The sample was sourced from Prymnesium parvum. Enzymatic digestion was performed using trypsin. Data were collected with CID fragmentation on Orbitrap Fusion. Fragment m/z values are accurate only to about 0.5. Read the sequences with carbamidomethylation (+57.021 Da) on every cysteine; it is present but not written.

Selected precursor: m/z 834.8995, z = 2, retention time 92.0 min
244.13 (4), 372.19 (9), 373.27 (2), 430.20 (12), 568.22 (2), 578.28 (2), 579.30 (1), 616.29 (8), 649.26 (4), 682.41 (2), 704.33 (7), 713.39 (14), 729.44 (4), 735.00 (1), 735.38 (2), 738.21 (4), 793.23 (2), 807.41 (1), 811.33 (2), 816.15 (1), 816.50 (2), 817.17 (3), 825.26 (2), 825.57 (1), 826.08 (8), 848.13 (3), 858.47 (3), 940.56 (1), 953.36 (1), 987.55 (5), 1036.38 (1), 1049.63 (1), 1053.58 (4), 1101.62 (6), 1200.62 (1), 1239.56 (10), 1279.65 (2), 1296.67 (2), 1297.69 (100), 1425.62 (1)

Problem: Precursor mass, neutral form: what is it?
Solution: 1667.784 Da, which is the difference m/z − 1.00728 multiplied by 2.

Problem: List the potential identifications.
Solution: GWQPVNEELWGPEK
Probability correct: 99%

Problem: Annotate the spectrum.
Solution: 373.27 = y(3); 430.20 = y(4); 616.29 = y(5); 729.44 = y(6); 858.47 = y(7); 987.55 = y(8); 1101.62 = y(9); 1297.69 = y(11); 649.26 = y(11)++; 713.39 = y(12)++; 244.13 = b(2); 372.19 = b(3); 682.41 = b(6); 1053.58 = b(9); 1239.56 = b(10); 1296.67 = b(11); 704.33 = y(12)-H2O++; 826.08 = prec-H2O++

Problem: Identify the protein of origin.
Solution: Uncharacterized protein (AB1Y20_020492, A0AB34JZH5), residues 79 to 92.